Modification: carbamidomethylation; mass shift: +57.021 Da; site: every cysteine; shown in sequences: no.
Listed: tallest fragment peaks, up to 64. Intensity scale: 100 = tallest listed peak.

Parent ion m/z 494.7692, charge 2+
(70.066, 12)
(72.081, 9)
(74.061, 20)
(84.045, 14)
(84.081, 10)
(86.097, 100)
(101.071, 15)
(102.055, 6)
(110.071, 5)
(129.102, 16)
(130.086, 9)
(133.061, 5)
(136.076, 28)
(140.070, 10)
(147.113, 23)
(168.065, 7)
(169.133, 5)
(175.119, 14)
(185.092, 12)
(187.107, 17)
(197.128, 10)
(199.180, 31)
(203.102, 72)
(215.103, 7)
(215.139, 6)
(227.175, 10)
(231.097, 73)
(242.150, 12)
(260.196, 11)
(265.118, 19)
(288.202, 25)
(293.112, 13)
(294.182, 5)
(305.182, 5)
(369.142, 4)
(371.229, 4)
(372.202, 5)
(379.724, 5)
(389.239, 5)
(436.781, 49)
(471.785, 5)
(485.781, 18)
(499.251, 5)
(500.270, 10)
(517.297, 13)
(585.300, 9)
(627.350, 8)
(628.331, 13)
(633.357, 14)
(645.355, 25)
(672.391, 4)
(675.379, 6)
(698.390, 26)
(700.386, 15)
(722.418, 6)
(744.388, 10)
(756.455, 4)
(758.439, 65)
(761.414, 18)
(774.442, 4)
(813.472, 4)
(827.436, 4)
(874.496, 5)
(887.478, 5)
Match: TELLEDLR
Confidence in the match: very likely, 95%
Modified residues: none | Error: +0.2 ppm | Share of listed intensity explained: 49% | Bond coverage: 5 of 7 | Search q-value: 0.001 | Protein match: CRAL-TRIO domain-containing protein (NEZAVI_LOCUS6884, A0A9P0MNG1) | Protein's organism: Nezara viridula | Observed mass: 987.524 Da
Ion assignments:
imm(L/I): 86.097
b2: 231.097
a2: 203.102
y6: 758.439
int(LL-CO): 199.180
y2: 288.202
y5: 645.355
a1: 74.061
y1: 175.119
imm(E-H2O): 84.045
y5-NH3: 628.331
int(LL): 227.175
y5-H2O: 627.350
imm(E): 102.055
y6 2+: 379.724
y7: 887.478

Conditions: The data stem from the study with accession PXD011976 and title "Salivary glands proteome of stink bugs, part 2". The sample analysed here came from Nezara viridula. Sample conditions: material: salivary glands; sex and stage: mature female; extract: soluble protein extract, trypsin digest. Digestion: trypsin. Spectra were acquired on Q Exactive Plus.